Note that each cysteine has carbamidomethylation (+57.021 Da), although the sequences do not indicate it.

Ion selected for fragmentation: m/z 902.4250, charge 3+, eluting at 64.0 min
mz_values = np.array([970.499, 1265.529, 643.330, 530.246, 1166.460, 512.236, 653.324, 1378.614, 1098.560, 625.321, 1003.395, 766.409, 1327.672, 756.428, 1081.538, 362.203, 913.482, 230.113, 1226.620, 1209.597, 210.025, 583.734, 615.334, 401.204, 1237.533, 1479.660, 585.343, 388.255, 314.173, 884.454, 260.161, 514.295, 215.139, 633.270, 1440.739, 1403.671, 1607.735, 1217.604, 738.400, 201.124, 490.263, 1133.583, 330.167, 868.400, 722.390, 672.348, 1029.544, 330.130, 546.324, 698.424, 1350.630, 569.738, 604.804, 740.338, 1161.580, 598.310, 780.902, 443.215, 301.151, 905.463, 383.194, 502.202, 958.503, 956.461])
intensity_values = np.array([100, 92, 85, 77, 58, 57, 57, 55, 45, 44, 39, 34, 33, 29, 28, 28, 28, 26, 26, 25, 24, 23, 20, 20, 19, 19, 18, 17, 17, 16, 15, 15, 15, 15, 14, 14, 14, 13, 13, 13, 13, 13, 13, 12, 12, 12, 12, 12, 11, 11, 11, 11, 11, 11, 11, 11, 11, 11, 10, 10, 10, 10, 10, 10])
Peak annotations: 362.203 y4 | 490.263 y5 +Q | 653.324 y6 +Y | 766.409 y7 +I | 913.482 y8 +F | 970.499 y9 +G | 1098.560 y10 +Q | 1226.620 y11 +Q | 1327.672 y12 +T | 1440.739 y13 +L | 1003.395 b8 | 502.202 b8++ | 1166.460 b9 +Y | 583.734 b9++ | 1265.529 b10 +V | 633.270 b10++ | 1378.614 b11 +L | 1479.660 b12 +T | 740.338 b12++ | 868.400 b14++ +QQ | 201.124 y2-NH3 | 1081.538 y10-NH3 | 1209.597 y11-NH3 | 604.804 y11-H2O++ | 1237.533 a10 | 215.139 LT internal | 230.113 TQ internal
Candidate: DSEEERQEYVLTQQGFIYQGSAK
Confidence in the match: 99%
Mods: none
Chemical formula: C117H177N31O43
Monoisotopic mass: 2704.2617 Da
Precursor error: -3.1 ppm
Share of listed intensity explained: 54%
Cleavages seen: 12 of 22
Protein match: Protein-glutamine gamma-glutamyltransferase 2 (TGM2, P21980)
Taxon: Homo sapiens
Precursor neutral mass: 2704.253 Da

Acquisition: The sample was sourced from Homo sapiens. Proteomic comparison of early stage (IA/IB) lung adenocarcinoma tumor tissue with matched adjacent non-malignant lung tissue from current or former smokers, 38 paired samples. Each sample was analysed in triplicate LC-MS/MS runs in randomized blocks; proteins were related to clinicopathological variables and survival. Sample conditions: material: lung tissue; clinical group: adjacent non-malignant lung tissue; method: nanoLC-MS/MS, Q Exactive Plus, data-dependent, label-free. Ions fragmented via HCD.